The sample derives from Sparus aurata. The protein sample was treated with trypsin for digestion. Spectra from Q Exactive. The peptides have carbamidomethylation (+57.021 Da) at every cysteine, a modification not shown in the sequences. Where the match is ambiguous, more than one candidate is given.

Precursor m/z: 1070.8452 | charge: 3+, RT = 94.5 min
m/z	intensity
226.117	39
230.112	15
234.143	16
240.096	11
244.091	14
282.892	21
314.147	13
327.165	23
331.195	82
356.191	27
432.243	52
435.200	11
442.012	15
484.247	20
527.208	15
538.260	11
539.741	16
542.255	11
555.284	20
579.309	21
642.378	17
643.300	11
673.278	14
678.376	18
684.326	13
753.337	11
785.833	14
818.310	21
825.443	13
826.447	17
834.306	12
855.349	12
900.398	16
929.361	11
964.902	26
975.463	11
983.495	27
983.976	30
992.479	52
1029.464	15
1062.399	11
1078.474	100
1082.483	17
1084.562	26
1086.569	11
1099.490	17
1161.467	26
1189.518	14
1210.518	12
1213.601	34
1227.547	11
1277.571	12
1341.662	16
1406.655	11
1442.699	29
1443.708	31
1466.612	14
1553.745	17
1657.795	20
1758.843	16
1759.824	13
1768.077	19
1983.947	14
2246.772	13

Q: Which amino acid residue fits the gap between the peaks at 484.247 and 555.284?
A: A residue mass of 71.037, that of alanine (A), matches the observed gap of 71.037.

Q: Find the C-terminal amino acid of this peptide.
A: It is lysine (K).

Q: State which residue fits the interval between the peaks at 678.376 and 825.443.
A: The separation is 147.067, consistent with phenylalanine (F) at residue mass 147.068.

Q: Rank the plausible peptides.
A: NLQQAETQDAQPQTSQTQETSAFVFTPSK (confidence 0.99)

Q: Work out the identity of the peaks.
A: y3 331.20, y18++ 992.48, y4 432.24, QP internal 226.12, y11 1213.60, y13 isotope 1443.71, y13 1442.70, b3 356.19, y10 1084.56, PQT internal 327.17, y5 579.31, y15 1657.80, b5 555.28, b4 484.25, y6 678.38, y14-NH3 1553.75, b10 1099.49, y12 1341.66, y16 1758.84, y2 234.14, TQ internal 230.11, y18 1983.95, QD internal 244.09, y7 825.44, b6 684.33, b11-NH3 1210.52, PQTSQ internal 542.26, b11 1227.55, PQTSQT internal 643.30, b5-NH3 538.26